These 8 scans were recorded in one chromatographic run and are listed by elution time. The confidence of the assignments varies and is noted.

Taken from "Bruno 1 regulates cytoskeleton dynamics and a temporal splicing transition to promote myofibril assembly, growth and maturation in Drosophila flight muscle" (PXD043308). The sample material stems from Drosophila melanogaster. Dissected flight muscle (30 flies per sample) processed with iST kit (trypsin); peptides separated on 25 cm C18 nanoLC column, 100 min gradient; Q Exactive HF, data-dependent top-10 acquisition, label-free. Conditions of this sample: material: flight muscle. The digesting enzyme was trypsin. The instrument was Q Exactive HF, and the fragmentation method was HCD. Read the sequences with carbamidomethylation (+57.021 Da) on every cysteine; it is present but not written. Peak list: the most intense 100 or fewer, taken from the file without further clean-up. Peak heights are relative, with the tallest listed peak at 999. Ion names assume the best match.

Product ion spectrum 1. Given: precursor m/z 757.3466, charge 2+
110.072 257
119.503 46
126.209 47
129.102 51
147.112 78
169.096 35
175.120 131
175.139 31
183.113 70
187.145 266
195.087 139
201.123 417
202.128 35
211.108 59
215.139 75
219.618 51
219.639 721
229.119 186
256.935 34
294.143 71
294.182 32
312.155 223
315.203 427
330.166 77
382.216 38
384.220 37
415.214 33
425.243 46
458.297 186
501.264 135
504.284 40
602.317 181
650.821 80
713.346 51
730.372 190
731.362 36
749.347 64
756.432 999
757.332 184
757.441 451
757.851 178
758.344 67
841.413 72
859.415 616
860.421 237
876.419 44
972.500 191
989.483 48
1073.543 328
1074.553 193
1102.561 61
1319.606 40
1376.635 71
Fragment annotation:
| m/z | ion |
|---|---|
| 110.072 | imm. H |
| 175.120 | y1 |
| 195.087 | b2 |
| 504.284 | y4 |
| 876.419 | y8 |
| 989.483 | y9 |
| 1319.606 | y12 |
| 1376.635 | y13 |
Call: HGSQDLAGEDISER (85%)
Calculated monoisotopic mass: 1512.6805 Da; Organism: Drosophila melanogaster; Order not shown by the fragments: S3-D5, A7-D10, I11-E13

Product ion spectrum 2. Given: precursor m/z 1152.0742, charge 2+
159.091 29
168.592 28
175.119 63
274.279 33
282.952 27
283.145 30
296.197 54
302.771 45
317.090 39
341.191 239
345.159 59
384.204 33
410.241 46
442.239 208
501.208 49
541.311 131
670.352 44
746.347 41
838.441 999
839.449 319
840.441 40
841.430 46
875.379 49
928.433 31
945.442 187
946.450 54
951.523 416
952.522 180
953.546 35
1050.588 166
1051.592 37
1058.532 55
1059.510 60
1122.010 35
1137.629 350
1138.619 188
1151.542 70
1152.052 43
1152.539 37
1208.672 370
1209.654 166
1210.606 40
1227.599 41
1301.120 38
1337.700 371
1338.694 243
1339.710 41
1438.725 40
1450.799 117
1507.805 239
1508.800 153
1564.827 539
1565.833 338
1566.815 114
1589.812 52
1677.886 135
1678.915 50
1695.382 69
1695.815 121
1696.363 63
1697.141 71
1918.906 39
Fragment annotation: no ion series assigned
Call: unknown

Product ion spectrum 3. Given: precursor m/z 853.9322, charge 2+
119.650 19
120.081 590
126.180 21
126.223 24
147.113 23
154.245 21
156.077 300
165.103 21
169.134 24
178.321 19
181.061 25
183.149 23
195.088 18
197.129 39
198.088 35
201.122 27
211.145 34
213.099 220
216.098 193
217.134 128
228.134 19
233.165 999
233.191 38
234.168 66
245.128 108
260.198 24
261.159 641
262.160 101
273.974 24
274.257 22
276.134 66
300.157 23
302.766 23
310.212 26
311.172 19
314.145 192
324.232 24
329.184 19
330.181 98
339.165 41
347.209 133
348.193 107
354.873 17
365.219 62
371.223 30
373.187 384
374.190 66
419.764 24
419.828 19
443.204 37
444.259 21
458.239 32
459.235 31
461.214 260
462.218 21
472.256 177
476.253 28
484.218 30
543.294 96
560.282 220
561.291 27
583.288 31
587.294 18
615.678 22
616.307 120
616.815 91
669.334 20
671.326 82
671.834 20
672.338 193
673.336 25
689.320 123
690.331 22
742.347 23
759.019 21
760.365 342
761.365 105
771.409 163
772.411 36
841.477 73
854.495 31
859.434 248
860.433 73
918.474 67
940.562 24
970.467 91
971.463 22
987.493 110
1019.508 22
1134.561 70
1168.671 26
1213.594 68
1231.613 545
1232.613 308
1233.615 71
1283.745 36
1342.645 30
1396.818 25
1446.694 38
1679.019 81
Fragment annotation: no ion series assigned
Call: unassigned

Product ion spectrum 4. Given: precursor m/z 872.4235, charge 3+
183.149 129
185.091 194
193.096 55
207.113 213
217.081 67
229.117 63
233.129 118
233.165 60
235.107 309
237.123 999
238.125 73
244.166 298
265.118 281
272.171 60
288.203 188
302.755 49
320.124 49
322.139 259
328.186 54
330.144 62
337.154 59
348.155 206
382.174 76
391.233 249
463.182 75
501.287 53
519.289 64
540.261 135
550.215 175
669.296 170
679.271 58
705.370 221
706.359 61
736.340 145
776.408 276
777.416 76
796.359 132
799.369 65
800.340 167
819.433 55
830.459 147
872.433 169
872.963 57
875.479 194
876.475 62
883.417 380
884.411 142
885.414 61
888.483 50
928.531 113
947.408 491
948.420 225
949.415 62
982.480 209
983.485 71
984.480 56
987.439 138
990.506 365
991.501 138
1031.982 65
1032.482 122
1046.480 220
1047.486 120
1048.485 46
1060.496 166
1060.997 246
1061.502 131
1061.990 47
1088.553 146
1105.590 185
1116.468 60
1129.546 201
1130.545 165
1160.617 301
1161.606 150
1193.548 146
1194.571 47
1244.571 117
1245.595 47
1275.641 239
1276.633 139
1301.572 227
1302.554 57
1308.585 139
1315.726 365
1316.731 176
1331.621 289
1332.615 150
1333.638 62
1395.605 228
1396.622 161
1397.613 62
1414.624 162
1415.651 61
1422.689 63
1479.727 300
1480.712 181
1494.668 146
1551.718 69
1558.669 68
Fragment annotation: no ion series assigned
Call: none found

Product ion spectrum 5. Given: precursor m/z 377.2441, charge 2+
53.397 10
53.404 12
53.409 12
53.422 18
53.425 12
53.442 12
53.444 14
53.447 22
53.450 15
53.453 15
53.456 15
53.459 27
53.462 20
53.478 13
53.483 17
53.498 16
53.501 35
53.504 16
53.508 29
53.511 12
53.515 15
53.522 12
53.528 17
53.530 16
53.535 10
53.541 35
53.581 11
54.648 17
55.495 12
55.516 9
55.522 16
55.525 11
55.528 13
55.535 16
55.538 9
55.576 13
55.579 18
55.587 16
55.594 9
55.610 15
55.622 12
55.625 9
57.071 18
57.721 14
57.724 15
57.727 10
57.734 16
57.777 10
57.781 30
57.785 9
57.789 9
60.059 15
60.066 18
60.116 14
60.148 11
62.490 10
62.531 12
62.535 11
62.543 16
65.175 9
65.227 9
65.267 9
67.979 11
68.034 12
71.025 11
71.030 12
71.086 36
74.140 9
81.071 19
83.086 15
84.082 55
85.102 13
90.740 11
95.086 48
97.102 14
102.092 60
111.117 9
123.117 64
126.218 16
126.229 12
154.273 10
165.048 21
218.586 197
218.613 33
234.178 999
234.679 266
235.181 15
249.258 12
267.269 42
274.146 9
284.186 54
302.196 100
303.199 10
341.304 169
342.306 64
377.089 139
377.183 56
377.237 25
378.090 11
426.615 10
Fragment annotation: no ion series assigned
Call: no confident match

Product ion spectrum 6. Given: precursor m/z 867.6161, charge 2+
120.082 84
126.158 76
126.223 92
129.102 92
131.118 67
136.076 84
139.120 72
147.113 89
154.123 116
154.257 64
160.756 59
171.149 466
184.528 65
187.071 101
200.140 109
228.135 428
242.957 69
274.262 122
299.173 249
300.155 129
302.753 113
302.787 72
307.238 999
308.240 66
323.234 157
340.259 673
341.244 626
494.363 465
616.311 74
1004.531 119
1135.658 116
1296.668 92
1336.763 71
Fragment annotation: no ion series assigned
Call: unidentified

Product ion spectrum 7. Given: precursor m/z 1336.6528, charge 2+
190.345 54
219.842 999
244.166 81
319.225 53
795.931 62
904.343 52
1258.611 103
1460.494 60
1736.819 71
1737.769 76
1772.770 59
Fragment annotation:
| m/z | ion |
|---|---|
| 244.166 | y2 |
| 1258.611 | y11 |
| 1736.819 | y15 |
Call: YLLNFGEVSDYLGYNALSDFFPK (60%)

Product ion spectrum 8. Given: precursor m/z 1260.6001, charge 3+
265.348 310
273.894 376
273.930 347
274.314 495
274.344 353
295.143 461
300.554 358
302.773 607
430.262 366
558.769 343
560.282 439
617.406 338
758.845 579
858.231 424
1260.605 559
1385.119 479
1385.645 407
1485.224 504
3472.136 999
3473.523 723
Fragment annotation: no ion series assigned
Call: unassigned